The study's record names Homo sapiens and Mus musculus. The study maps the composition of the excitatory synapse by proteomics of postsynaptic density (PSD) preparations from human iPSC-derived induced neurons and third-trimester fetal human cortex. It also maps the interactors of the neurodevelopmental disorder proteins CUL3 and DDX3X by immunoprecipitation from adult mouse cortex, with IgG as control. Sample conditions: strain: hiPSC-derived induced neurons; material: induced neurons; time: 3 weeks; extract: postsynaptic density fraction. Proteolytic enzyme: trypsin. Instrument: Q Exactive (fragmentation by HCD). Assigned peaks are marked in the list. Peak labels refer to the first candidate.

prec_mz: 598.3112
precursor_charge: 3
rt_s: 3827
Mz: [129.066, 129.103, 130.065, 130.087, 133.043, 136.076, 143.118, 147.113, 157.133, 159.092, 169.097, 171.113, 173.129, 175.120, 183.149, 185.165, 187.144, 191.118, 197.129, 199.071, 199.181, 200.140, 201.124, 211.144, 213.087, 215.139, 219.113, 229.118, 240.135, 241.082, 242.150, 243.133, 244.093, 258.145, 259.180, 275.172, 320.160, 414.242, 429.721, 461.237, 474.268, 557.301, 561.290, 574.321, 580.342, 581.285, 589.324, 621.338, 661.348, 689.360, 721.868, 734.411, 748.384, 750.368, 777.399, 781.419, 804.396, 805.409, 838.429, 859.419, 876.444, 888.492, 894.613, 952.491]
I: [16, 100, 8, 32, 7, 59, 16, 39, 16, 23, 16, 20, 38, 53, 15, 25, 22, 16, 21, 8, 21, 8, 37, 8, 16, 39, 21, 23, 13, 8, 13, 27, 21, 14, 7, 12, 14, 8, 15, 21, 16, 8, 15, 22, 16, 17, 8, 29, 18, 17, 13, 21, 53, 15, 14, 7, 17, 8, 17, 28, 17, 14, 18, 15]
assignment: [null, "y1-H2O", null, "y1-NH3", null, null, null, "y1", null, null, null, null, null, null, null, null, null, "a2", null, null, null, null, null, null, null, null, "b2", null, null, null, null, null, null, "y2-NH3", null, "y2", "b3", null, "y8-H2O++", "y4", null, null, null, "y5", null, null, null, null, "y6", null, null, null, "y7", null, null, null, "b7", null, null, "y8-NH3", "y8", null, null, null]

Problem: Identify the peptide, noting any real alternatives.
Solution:
1. FATLQNELQSSLDAQK - 0.99

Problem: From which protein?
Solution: Solute carrier family 53 member 1 (XPR1, Q9UBH6, Homo sapiens), residues 84 to 99.